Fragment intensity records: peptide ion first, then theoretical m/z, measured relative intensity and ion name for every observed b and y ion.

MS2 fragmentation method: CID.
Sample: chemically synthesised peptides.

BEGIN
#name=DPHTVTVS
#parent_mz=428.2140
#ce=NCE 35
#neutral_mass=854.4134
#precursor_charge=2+
|Peak m/z|height|Ion|
|-----|-----|-----|
|205.118|11|y2|
|213.087|2|b2|
|306.166|8|y3|
|322.174|1|y6^2|
|326.158|1|b6^2|
|350.146|2|b3|
|370.701|7|y7^2|
|375.693|100|b7^2|
|405.234|4|y4|
|506.282|1|y5|
|550.262|16|b5|
|643.341|2|y6|
|651.310|23|b6|
|750.378|85|b7|
END

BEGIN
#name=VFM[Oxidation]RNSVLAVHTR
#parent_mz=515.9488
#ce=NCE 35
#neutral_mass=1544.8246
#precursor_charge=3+
|Peak m/z|height|Ion|
|-----|-----|-----|
|175.119|10|y1|
|207.116|8|y3^2|
|247.144|5|b2|
|256.651|8|y4^2|
|275.644|2|b4^2|
|276.167|20|y2|
|292.169|19|y5^2|
|332.665|3|b5^2|
|348.711|39|y6^2|
|376.181|15|b6^2|
|394.180|10|b3|
|398.245|7|y7^2|
|413.226|68|y3|
|425.716|15|b7^2|
|441.761|5|y8^2|
|482.258|19|b8^2|
|498.783|29|y9^2|
|512.294|19|y4|
|550.281|3|b4|
|567.310|7|b10^2|
|576.833|5|y10^2|
|583.331|98|y5|
|635.840|14|b11^2|
|650.351|44|y11^2|
|664.324|7|b5|
|686.364|7|b12^2|
|696.415|100|y6|
|723.885|34|y12^2|
|751.356|15|b6|
|795.484|3|y7|
|850.424|41|b7|
|963.508|8|b8|
|1034.545|10|b9|
|1133.614|7|b10|
END

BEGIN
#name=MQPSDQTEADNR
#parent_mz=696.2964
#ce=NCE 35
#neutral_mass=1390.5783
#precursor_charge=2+
|Peak m/z|height|Ion|
|-----|-----|-----|
|260.106|15|b2|
|289.162|10|y2|
|353.162|1|y6^2|
|404.189|1|y3|
|475.226|4|y4|
|559.218|5|b5|
|566.747|100|y10^2|
|604.269|5|y5|
|630.776|1|y11^2|
|687.277|35|b6|
|788.324|3|b7|
|833.375|5|y7|
|917.367|4|b8|
|948.402|3|y8|
|988.404|2|b9|
|1035.434|1|y9|
|1103.431|6|b10|
|1132.487|75|y10|
|1217.474|1|b11|
END

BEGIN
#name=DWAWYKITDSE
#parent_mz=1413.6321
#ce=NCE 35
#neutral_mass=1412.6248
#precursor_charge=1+
|Peak m/z|height|Ion|
|-----|-----|-----|
|559.230|26|b4|
|692.346|54|y6|
|722.293|51|b5|
|850.388|11|b6|
|855.409|34|y7|
|963.472|100|b7|
|1041.489|20|y8|
|1064.520|29|b8|
|1112.526|9|y9|
|1179.547|49|b9|
|1266.579|6|b10|
|1298.605|11|y10|
END

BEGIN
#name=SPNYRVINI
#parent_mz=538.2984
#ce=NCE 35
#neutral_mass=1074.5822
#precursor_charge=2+
|Peak m/z|height|Ion|
|-----|-----|-----|
|185.092|7|b2|
|246.145|39|y2|
|299.135|2|b3|
|359.229|8|y3|
|415.730|5|b7^2|
|446.256|11|y7^2|
|458.297|18|y4|
|462.198|5|b4|
|472.751|41|b8^2|
|494.782|31|y8^2|
|614.398|16|y5|
|618.299|11|b5|
|717.368|22|b6|
|777.462|16|y6|
|830.452|100|b7|
|891.505|17|y7|
|944.495|11|b8|
END

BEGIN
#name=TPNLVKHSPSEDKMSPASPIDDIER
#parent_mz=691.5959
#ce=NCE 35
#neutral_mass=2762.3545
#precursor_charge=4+
|Peak m/z|height|Ion|
|-----|-----|-----|
|304.162|1|y2|
|313.151|1|b3|
|325.519|1|b9^3|
|380.695|2|y6^2|
|395.732|1|b7^2|
|417.246|14|y3|
|426.235|4|b4|
|429.222|80|y7^2|
|439.248|15|b8^2|
|472.738|17|y8^2|
|478.584|1|b13^3|
|487.775|1|b9^2|
|508.256|1|y9^2|
|522.264|1|b14^3|
|525.303|4|b5|
|531.291|2|b10^2|
|532.273|19|y4|
|551.275|3|b15^3|
|556.783|13|y10^2|
|568.270|2|y15^3|
|583.626|3|b16^3|
|595.812|5|b11^2|
|597.281|2|y16^3|
|600.299|5|y11^2|
|607.305|14|b17^3|
|629.632|11|y17^3|
|636.316|48|b18^3|
|647.299|63|y5|
|653.398|13|b6|
|658.642|5|y18^3|
|665.819|2|y12^2|
|668.667|21|b19^3|
|704.328|6|y19^3|
|706.361|10|b20^3|
|717.373|4|b13^2|
|729.867|3|y13^2|
|744.704|14|b21^3|
|747.027|5|y20^3|
|760.384|24|y6|
|780.050|12|y21^3|
|782.893|18|b14^2|
|787.380|5|y14^2|
|790.457|2|b7|
|817.744|16|y22^3|
|820.741|3|b23^3|
|826.409|19|b15^2|
|851.901|7|y15^2|
|855.759|24|y23^3|
|857.436|59|y7|
|863.755|3|b24^3|
|874.935|2|b16^2|
|877.489|10|b8|
|888.110|5|y24^3|
|895.417|5|y16^2|
|910.454|32|b17^2|
|944.468|52|y8|
|953.970|100|b18^2|
|987.460|9|y18^2|
|1015.505|4|y9|
|1112.558|4|y10|
|1199.590|1|y11|
END

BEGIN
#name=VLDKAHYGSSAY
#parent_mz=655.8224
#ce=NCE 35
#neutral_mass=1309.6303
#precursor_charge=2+
|Peak m/z|height|Ion|
|-----|-----|-----|
|213.160|8|b2|
|253.118|6|y2|
|328.187|7|b3|
|340.150|5|y3|
|392.667|1|y7^2|
|414.224|2|b7^2|
|427.182|6|y4|
|428.185|3|y8^2|
|442.735|2|b8^2|
|456.282|9|b4|
|484.204|11|y5|
|486.251|6|b9^2|
|492.233|6|y9^2|
|527.319|16|b5|
|529.767|14|b10^2|
|549.746|37|y10^2|
|565.285|100|b11^2|
|606.288|18|y11^2|
|647.267|58|y6|
|664.378|26|b6|
|784.326|22|y7|
|827.441|42|b7|
|855.363|17|y8|
|884.462|10|b8|
|971.495|14|b9|
|983.458|12|y9|
|1058.526|6|b10|
|1098.485|32|y10|
|1129.564|7|b11|
END